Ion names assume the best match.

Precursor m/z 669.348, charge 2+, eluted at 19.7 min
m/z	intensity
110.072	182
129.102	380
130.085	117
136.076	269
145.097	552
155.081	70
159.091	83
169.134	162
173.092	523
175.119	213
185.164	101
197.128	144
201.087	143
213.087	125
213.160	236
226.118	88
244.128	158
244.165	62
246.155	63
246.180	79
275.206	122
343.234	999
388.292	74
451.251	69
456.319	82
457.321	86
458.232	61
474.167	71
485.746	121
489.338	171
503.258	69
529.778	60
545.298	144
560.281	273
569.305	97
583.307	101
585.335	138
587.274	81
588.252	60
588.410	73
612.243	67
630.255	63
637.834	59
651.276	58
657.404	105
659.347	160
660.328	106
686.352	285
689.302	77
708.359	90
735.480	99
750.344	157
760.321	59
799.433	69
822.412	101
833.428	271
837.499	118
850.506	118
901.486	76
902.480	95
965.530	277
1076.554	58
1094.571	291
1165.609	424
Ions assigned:
| m/z | ion |
|---|---|
| 275.21 | y2 +KK |
| 388.29 | y3 +L |
| 489.34 | y4 +T |
| 588.41 | y5 +V |
| 735.48 | y6 +F |
| 850.51 | y7 +D |
| 965.53 | y8 +N[Deamidated] |
| 1094.57 | y9 +E |
| 1165.61 | y10 +A |
| 583.31 | y10²⁺ |
| 173.09 | b2 +TA |
| 244.13 | b3 +A |
| 129.10 | y1-H2O |
| 130.09 | y1-NH3 |
| 1076.55 | y9-H2O |
| 155.08 | b2-H2O |
| 226.12 | b3-H2O |
| 145.10 | a2 |
| 343.23 | internal TLK |
Suggested sequence: TAAEN[Deamidated]DFVTLKK, probability 0.99
Elemental formula: C59H96N14O21; Matched intensity: 47%; Backbone bonds with an ion: 9 of 11; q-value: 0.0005; Protein match: Keratin, type II cytoskeletal 2 epidermal (KRT2, P35908); Location: 276-287; Taxon: Homo sapiens; Neutral mass: 1336.681 Da

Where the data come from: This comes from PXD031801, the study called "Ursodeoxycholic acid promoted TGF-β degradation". This one is from Mus musculus. Cleaved with trypsin. Instrument = Orbitrap Fusion Lumos; fragmentation = HCD.